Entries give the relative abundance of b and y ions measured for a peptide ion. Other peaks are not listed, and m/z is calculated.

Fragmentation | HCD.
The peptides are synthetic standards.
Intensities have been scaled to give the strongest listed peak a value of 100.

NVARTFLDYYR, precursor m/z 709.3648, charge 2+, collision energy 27
175.12 ... 18 "y1"
214.12 ... 7 "b2"
285.16 ... 3 "b3"
338.18 ... 2 "y2"
441.26 ... 4 "b4"
459.25 ... 2 "b8^2+"
501.25 ... 98 "y3"
540.78 ... 1 "b9^2+"
602.81 ... 2 "y9^2+"
616.27 ... 4 "y4"
652.34 ... 2 "y10^2+"
689.37 ... 2 "b6"
729.36 ... 4 "y5"
802.46 ... 4 "b7"
876.43 ... 5 "y6"
917.48 ... 100 "b8"
977.47 ... 10 "y7"
1080.55 ... 10 "b9"
1243.61 ... 12 "b10"

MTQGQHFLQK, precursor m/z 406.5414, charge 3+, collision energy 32
147.11 ... 100 "y1"
233.10 ... 23 "b2"
275.17 ... 38 "y2"
336.70 ... 18 "y5^2+"
388.26 ... 41 "y3"
429.24 ... 30 "y7^2+"
493.26 ... 6 "y8^2+"
535.32 ... 58 "y4"
536.26 ... 15 "b9^2+"
543.79 ... 28 "y9^2+"
672.38 ... 48 "y5"
800.44 ... 5 "y6"
857.46 ... 72 "y7"

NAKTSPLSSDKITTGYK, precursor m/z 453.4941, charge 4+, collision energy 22
147.11 ... 1 "y1"
186.09 ... 1 "b2"
234.63 ... 1 "y4^2+"
251.63 ... 1 "b5^2+"
285.15 ... 1 "y5^2+"
300.16 ... 27 "b6^2+"
310.18 ... 1 "y2"
314.18 ... 1 "b3"
338.18 ... 1 "y9^3+"
341.69 ... 1 "y6^2+"
356.70 ... 2 "b7^2+"
367.19 ... 4 "y10^3+"
367.20 ... 4 "y3"
400.22 ... 1 "b8^2+"
405.74 ... 1 "y7^2+"
415.23 ... 1 "b4"
437.24 ... 12 "y12^3+"
463.25 ... 3 "y8^2+"
468.25 ... 3 "y4"
502.26 ... 13 "b5"
506.77 ... 14 "y9^2+"
542.63 ... 3 "y15^3+"
550.29 ... 100 "y10^2+"
565.30 ... 1 "b11^2+"
566.31 ... 4 "y16^3+"
569.29 ... 4 "y5"
599.31 ... 3 "b6"
606.83 ... 10 "y11^2+"
621.84 ... 1 "b12^2+"
655.35 ... 4 "y12^2+"
672.36 ... 1 "b13^2+"
682.38 ... 2 "y6"
698.87 ... 1 "y13^2+"
712.40 ... 3 "b7"
749.39 ... 1 "y14^2+"
799.43 ... 1 "b8"
810.47 ... 1 "y7"
925.50 ... 1 "y8"

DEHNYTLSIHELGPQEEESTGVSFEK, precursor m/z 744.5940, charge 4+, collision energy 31
147.11 ... 30 "y1"
276.16 ... 11 "y2"
382.14 ... 15 "b3"
423.22 ... 15 "y3"
496.18 ... 13 "b4"
510.26 ... 41 "y4"
605.78 ... 7 "b10^2+"
609.32 ... 15 "y5"
621.96 ... 14 "b16^3+"
659.24 ... 10 "b5"
666.35 ... 68 "y6"
670.30 ... 28 "b11^2+"
726.84 ... 34 "b12^2+"
739.36 ... 21 "y20^3+"
755.35 ... 100 "b13^2+"
760.29 ... 8 "b6"
767.39 ... 33 "y7"
854.43 ... 65 "y8"
867.91 ... 50 "b15^2+"
932.43 ... 36 "b16^2+"
983.47 ... 36 "y9"
996.95 ... 13 "b17^2+"
1112.51 ... 12 "y10"
1241.55 ... 9 "y11"
1452.68 ... 7 "b12"

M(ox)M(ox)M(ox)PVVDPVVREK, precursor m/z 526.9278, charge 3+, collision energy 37
147.11 ... 2 "y1"
266.17 ... 1 "y4^2+"
276.16 ... 1 "y2"
295.08 ... 23 "b2"
315.70 ... 2 "y5^2+"
364.23 ... 48 "y6^2+"
421.74 ... 4 "y7^2+"
432.26 ... 7 "y3"
442.11 ... 38 "b3"
471.27 ... 1 "y8^2+"
520.81 ... 1 "y9^2+"
531.32 ... 48 "y4"
539.17 ... 5 "b4"
569.33 ... 5 "y10^2+"
630.39 ... 32 "y5"
638.23 ... 28 "b5"
642.85 ... 1 "y11^2+"
727.45 ... 100 "y6"
737.30 ... 3 "b6"
842.47 ... 16 "y7"
941.54 ... 9 "y8"
1040.61 ... 1 "y9"
1137.66 ... 1 "y10"

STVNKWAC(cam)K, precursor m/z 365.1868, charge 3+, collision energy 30
147.11 ... 59 "y1"
189.09 ... 33 "b2"
307.14 ... 70 "y2"
346.68 ... 14 "y5^2+"
378.18 ... 82 "y3"
403.70 ... 55 "y6^2+"
453.24 ... 30 "y7^2+"
503.76 ... 7 "y8^2+"
564.26 ... 100 "y4"
692.35 ... 44 "y5"
806.40 ... 62 "y6"

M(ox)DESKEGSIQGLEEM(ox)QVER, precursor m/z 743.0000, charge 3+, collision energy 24
175.12 ... 25 "y1"
263.07 ... 16 "b2"
304.16 ... 34 "y2"
339.67 ... 3 "y5^2+"
392.11 ... 14 "b3"
403.23 ... 17 "y3"
404.19 ... 7 "y6^2+"
468.71 ... 14 "y7^2+"
479.14 ... 5 "b4"
497.21 ... 7 "b9^2+"
525.25 ... 13 "y8^2+"
531.29 ... 20 "y4"
553.76 ... 16 "y9^2+"
561.24 ... 40 "b10^2+"
589.75 ... 59 "b11^2+"
607.24 ... 5 "b5"
617.79 ... 30 "y10^2+"
646.30 ... 20 "b12^2+"
678.32 ... 30 "y5"
710.82 ... 19 "b13^2+"
717.85 ... 3 "y12^2+"
775.34 ... 7 "b14^2+"
807.37 ... 67 "y6"
848.86 ... 5 "b15^2+"
874.93 ... 4 "y15^2+"
880.34 ... 19 "b8"
912.88 ... 7 "b16^2+"
936.41 ... 100 "y7"
962.42 ... 9 "b17^2+"
982.97 ... 13 "y17^2+"
993.42 ... 35 "b9"
1026.94 ... 4 "b18^2+"
1040.48 ... 6 "y18^2+"
1049.49 ... 15 "y8"
1106.51 ... 75 "y9"
1121.48 ... 23 "b10"
1178.50 ... 15 "b11"
1234.57 ... 10 "y10"
1291.58 ... 8 "b12"
1420.63 ... 2 "b13"

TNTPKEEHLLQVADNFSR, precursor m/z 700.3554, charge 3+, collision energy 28
216.10 ... 54 "b2"
262.15 ... 3 "y2"
317.15 ... 25 "b3"
409.22 ... 5 "y3"
414.20 ... 2 "b4"
468.73 ... 3 "y8^2+"
469.22 ... 78 "b8^2+"
523.26 ... 32 "y4"
525.27 ... 4 "y9^2+"
525.76 ... 68 "b9^2+"
581.81 ... 4 "y10^2+"
582.31 ... 34 "b10^2+"
638.29 ... 30 "y5"
646.34 ... 57 "b11^2+"
650.34 ... 4 "y11^2+"
671.34 ... 5 "b6"
695.87 ... 21 "b12^2+"
709.33 ... 100 "y6"
714.87 ... 6 "y12^2+"
731.39 ... 5 "b13^2+"
779.39 ... 5 "y13^2+"
788.90 ... 4 "b14^2+"
800.38 ... 8 "b7"
808.39 ... 79 "y7"
843.43 ... 9 "y14^2+"
845.92 ... 2 "b15^2+"
891.96 ... 78 "y15^2+"
936.45 ... 87 "y8"
937.44 ... 61 "b8"
942.48 ... 21 "y16^2+"
962.97 ... 2 "b17^2+"
1049.54 ... 53 "y9"
1050.52 ... 36 "b9"
1162.62 ... 10 "y10"
1163.61 ... 13 "b10"
1299.68 ... 3 "y11"
1428.72 ... 1 "y12"

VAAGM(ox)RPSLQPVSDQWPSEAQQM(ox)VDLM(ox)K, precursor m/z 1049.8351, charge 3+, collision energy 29
147.11 ... 7 "y1"
171.11 ... 6 "b2"
242.15 ... 2 "b3"
294.15 ... 12 "y2"
407.23 ... 10 "y3"
446.21 ... 3 "b5"
514.27 ... 16 "b10^2+"
522.26 ... 26 "y4"
562.80 ... 13 "b11^2+"
602.31 ... 9 "b6"
612.33 ... 12 "b12^2+"
621.33 ... 9 "y5"
655.85 ... 5 "b13^2+"
704.83 ... 68 "y12^2+"
768.36 ... 12 "y6"
777.39 ... 20 "b15^2+"
786.39 ... 7 "b8"
797.87 ... 20 "y13^2+"
870.43 ... 34 "b16^2+"
896.42 ... 9 "y7"
899.48 ... 14 "b9"
918.96 ... 5 "b17^2+"
1024.48 ... 9 "y8"
1027.54 ... 99 "b10"
1060.98 ... 7 "y18^2+"
1095.52 ... 17 "y9"
1223.66 ... 20 "b12"
1310.69 ... 7 "b13"
1311.59 ... 10 "y11"
1408.64 ... 100 "y12"
1425.72 ... 16 "b14"
1553.77 ... 18 "b15"
1594.72 ... 6 "y13"
1739.85 ... 16 "b16"

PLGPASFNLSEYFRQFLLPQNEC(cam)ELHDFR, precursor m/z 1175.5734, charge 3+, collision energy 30
175.12 ... 7 "y1"
211.14 ... 27 "b2"
268.17 ... 34 "b3"
322.19 ... 100 "y2"
365.22 ... 4 "b4"
436.26 ... 17 "b5"
437.21 ... 7 "y3"
523.29 ... 11 "b6"
574.27 ... 11 "y4"
610.26 ... 1 "y9^2+"
670.36 ... 7 "b7"
687.36 ... 11 "y5"
722.82 ... 67 "y11^2+"
779.36 ... 9 "y12^2+"
784.40 ... 5 "b8"
790.40 ... 2 "b14^2+"
816.40 ... 4 "y6"
835.90 ... 2 "y13^2+"
854.43 ... 3 "b15^2+"
897.48 ... 5 "b9"
927.96 ... 8 "b16^2+"
976.43 ... 8 "y7"
984.50 ... 15 "b17^2+"
984.51 ... 15 "b10"
1041.05 ... 17 "b18^2+"
1051.52 ... 3 "y16^2+"
1113.56 ... 2 "b11"
1125.05 ... 3 "y17^2+"
1153.60 ... 2 "b20^2+"
1206.58 ... 6 "y18^2+"
1219.52 ... 7 "y9"
1271.10 ... 5 "y19^2+"
1314.62 ... 12 "y20^2+"
1347.57 ... 3 "y10"
1371.16 ... 6 "y21^2+"
1419.68 ... 3 "b24^2+"
1428.18 ... 11 "y22^2+"
1444.63 ... 49 "y11"
1501.72 ... 10 "y23^2+"
1545.23 ... 7 "y24^2+"
1557.71 ... 7 "y12"
1580.75 ... 3 "y25^2+"
1602.27 ... 2 "b27^2+"
1629.28 ... 4 "y26^2+"
1657.79 ... 8 "y27^2+"

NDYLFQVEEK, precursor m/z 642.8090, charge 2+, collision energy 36
147.11 ... 18 "y1"
230.08 ... 100 "b2"
276.16 ... 14 "y2"
393.14 ... 96 "b3"
405.20 ... 32 "y3"
504.27 ... 58 "y4"
506.22 ... 4 "b4"
632.33 ... 26 "y5"
653.29 ... 1 "b5"
779.39 ... 85 "y6"
892.48 ... 44 "y7"
1055.54 ... 17 "y8"
1170.57 ... 2 "y9"

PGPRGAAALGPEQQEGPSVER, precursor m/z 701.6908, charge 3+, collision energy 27
155.08 ... 8 "b2"
175.12 ... 15 "y1"
304.16 ... 18 "y2"
339.69 ... 16 "b8^2+"
396.23 ... 15 "b9^2+"
403.23 ... 7 "y3"
424.74 ... 18 "b10^2+"
451.22 ... 5 "y8^2+"
473.27 ... 9 "b11^2+"
515.25 ... 5 "y9^2+"
537.79 ... 33 "b12^2+"
587.31 ... 31 "y5"
601.82 ... 43 "b13^2+"
607.33 ... 8 "b7"
628.30 ... 76 "y11^2+"
644.34 ... 100 "y6"
656.81 ... 33 "y12^2+"
665.85 ... 51 "b14^2+"
678.37 ... 42 "b8"
713.35 ... 9 "y13^2+"
730.37 ... 48 "b15^2+"
748.87 ... 6 "y14^2+"
758.88 ... 18 "b16^2+"
773.38 ... 84 "y7"
791.45 ... 81 "b9"
848.47 ... 100 "b10"
901.44 ... 58 "y8"
1029.50 ... 24 "y9"
1074.57 ... 21 "b12"
1202.63 ... 7 "b13"
1255.59 ... 13 "y11"
1312.61 ... 13 "y12"

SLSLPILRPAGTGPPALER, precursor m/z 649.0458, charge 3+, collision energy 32
175.12 ... 3 "y1"
201.12 ... 13 "b2"
288.16 ... 11 "b3"
304.16 ... 1 "y2"
341.70 ... 1 "y6^2+"
370.21 ... 1 "y7^2+"
401.24 ... 1 "b4"
488.28 ... 1 "y4"
533.29 ... 1 "y11^2+"
585.34 ... 3 "y5"
611.34 ... 2 "y12^2+"
667.88 ... 5 "y13^2+"
682.39 ... 1 "y6"
724.42 ... 5 "y14^2+"
739.41 ... 1 "y7"
764.95 ... 2 "b16^2+"
772.95 ... 100 "y15^2+"
821.49 ... 1 "b17^2+"
829.49 ... 6 "y16^2+"
840.46 ... 1 "y8"
873.01 ... 29 "y17^2+"
897.48 ... 1 "y9"
968.52 ... 1 "y10"
1065.57 ... 4 "y11"